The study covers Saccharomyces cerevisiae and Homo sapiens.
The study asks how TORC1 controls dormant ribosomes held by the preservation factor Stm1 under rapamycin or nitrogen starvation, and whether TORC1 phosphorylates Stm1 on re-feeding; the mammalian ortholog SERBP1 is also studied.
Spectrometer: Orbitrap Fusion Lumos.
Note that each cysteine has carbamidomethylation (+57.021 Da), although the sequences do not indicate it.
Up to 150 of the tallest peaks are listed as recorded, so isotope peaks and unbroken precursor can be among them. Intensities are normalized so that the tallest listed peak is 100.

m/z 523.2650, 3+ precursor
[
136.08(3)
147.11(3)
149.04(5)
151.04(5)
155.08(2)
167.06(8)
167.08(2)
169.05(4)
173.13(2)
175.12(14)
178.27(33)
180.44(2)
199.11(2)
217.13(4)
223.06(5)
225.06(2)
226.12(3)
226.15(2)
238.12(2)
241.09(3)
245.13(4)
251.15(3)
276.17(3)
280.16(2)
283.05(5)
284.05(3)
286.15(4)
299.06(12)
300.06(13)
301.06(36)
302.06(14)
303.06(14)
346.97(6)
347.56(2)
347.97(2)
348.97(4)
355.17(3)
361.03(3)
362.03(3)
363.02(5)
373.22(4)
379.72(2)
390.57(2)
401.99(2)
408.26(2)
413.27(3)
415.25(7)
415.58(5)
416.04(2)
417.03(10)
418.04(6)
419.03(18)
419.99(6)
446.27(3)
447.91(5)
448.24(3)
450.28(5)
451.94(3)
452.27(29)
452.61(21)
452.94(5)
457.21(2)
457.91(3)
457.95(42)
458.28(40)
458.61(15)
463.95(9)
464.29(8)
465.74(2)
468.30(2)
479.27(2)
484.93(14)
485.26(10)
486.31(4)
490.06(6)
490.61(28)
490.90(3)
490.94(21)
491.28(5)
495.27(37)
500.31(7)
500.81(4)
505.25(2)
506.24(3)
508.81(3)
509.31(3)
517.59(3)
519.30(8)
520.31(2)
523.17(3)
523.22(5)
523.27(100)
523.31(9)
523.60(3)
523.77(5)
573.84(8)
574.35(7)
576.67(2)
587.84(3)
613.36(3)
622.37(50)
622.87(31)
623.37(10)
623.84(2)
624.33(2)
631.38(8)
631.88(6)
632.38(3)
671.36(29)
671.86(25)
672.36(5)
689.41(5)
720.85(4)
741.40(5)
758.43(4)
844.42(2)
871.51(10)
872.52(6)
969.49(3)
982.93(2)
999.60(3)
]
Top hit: KPFKLS[Phospho]GLS[Phospho]FKR (0.99)
Chemical formula: C67H112N18O21P2 | Calculated monoisotopic mass: 1566.7725 Da | Matched intensity: 25% | Residues whose order the peaks leave open: K1-P2, K4-S9, F10-K11
Ions assigned: 523.27: precursor+++ | 671.36: y11-H3PO4++ | 490.61: precursor-H3PO4+++ | 671.86: y11-H3PO4++ M+1 | 490.94: precursor-H3PO4+++ M+1 | 175.12: y1 | 519.30: y4-H3PO4 | 672.36: y11-H3PO4++ M+2 | 689.41: y6-H3PO4 | 450.28: y3 | 491.28: precursor-H3PO4+++ M+2 | 373.22: b3 | 217.13: y3-NH3++ | 523.60: precursor+++ M+1 | 969.49: y8-H3PO4 | 517.59: precursor-NH3+++ | 226.15: b2 | 520.31: y4-H3PO4 M+1